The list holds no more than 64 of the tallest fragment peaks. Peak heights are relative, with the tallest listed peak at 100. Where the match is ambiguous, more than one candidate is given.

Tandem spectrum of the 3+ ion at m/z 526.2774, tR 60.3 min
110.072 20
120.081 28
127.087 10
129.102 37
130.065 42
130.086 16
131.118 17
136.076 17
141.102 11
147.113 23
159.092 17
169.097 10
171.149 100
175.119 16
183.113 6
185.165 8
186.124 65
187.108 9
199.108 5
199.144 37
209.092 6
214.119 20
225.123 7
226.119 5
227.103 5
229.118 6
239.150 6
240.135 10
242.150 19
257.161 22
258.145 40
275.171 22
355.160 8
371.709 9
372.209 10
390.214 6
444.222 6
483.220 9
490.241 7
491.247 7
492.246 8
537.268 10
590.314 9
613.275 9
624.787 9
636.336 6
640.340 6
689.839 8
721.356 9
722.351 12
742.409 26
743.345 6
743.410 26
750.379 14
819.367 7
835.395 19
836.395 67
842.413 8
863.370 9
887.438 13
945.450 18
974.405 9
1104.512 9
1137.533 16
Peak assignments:
| m/z | ion |
|---|---|
| 147.113 | y1 |
| 275.171 | y2 |
| 537.268 | y4 |
| 636.336 | y5 |
| 750.379 | y6 |
| 887.438 | y7 |
| 444.222 | y7^2 |
| 1137.533 | y9 |
| 689.839 | y11^2 |
| 199.144 | b2 |
| 129.102 | y1-H2O |
| 130.086 | y1-NH3 |
| 257.161 | y2-H2O |
| 258.145 | y2-NH3 |
| 624.787 | y10-NH3^2 |
| 171.149 | a2 |
| 492.246 | int(LQSY) |
| 110.072 | imm(H) |
| 120.081 | imm(F) |
| 136.076 | imm(Y) |
Best candidate: VVLQSYHNVFDQK [very high, 99%]
Modifications: none
Molecular formula: C72H109N19O21
Theoretical neutral mass: 1575.8045 Da
Intensity explained: 43%
Source protein: Beta-glucuronidase (LOC127364020, A0A8C4ESW4)
Protein positions: 574-586
Protein's organism: Dicentrarchus labrax
Measured neutral mass: 1575.810 Da
Residues whose order the peaks leave open: L3-Q4, S5-Y6, F10-D11

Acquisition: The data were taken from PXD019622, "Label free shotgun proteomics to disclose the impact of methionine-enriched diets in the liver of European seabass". Sample origin: Dicentrarchus labrax. Liver protein extracted in urea/thiourea/CHAPS, 2-D cleanup, SP3 preparation, Trypsin/LysC digestion; nanoLC on 50 cm C18 EASY-Spray column coupled to Q Exactive, positive DDA top-10 HCD; TOP3 precursor-intensity label-free quantification. Sample details: material: liver; time: 85 days of feeding. enzyme=trypsin. Measurements were performed with Q Exactive as the instrument.